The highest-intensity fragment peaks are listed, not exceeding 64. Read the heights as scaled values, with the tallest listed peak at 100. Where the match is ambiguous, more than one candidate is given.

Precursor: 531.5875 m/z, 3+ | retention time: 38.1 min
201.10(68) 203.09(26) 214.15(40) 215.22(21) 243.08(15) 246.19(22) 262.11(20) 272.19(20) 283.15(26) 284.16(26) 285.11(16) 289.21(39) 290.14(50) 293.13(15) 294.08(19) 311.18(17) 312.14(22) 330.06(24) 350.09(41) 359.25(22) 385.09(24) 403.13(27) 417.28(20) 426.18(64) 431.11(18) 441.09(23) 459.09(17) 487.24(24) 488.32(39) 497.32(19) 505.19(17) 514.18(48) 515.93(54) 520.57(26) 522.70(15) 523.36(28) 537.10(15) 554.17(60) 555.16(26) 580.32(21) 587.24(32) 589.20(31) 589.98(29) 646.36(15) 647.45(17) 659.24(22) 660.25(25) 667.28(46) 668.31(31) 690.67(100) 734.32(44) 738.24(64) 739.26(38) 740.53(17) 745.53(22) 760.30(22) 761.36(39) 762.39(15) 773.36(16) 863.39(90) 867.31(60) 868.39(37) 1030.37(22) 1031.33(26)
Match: NVSDFYEALQHNR (0.99)
Precursor mass error: +1.7 ppm
Share of listed intensity explained: 40%
Taxon: Bacillus subtilis
Order not shown by the fragments: N1-V2, S3-D4, N12-R13
Labelled peaks: y2 = 289.21, y3 = 426.18, y4 = 554.17, y5 = 667.28, y6 = 738.24, y7 = 867.31, y7+++ = 290.14, y8 = 1030.37, y8++ = 515.93, y9++ = 589.20, y11++ = 690.67, b2 = 214.15, b9++ = 520.57, y4-NH3 = 537.10, b3-H2O = 283.15, y4 13C = 555.16, y6 13C = 739.26, y7 13C = 868.39

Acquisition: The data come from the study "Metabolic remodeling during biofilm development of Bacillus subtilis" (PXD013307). Sample origin: Bacillus subtilis subsp. subtilis NCIB 3610 = ATCC 6051 = DSM 10. Sample details: strain: NCIB 3610; material: pellicle biofilm cells; time: 28 h. enzyme=trypsin. The method of fragmentation was HCD. Fragment masses are of low resolution, good to about 0.5 m/z.